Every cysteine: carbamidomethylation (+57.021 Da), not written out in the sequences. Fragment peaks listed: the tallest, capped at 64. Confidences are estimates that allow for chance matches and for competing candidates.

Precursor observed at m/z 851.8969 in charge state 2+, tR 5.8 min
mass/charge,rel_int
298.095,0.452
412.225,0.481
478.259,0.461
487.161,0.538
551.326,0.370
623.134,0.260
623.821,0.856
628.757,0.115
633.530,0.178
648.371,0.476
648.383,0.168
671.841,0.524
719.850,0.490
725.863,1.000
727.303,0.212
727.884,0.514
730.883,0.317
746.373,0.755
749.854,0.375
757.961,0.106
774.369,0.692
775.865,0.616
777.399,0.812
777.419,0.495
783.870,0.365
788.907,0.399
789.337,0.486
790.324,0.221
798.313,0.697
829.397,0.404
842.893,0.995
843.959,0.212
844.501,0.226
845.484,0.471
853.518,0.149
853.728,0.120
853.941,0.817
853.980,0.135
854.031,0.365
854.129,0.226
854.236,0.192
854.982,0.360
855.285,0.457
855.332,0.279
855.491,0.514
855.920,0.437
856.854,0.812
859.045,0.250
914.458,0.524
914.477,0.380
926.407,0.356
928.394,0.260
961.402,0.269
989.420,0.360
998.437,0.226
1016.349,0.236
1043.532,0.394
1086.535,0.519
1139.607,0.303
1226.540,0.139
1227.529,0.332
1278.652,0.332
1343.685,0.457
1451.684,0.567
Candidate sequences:
- YTCHVQHEGLPKPH (prob. 40%)
Precursor neutral mass: 1701.779 Da
Matched peaks:
- 648.383: y6
- 719.850: y12(2+)
- 774.369: b13(2+)
- 777.419: y7
- 789.337: b6
- 842.893: precursor-H2O(2+)
- 914.477: y8
- 926.407: b7
- 1278.652: y11

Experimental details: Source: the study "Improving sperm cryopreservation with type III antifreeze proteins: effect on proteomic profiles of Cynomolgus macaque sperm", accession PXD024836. Sample conditions: organism: Macaca fascicularis; material: sperm. The peptides come from proteins digested with trypsin. The peptides were measured on timsTOF Pro.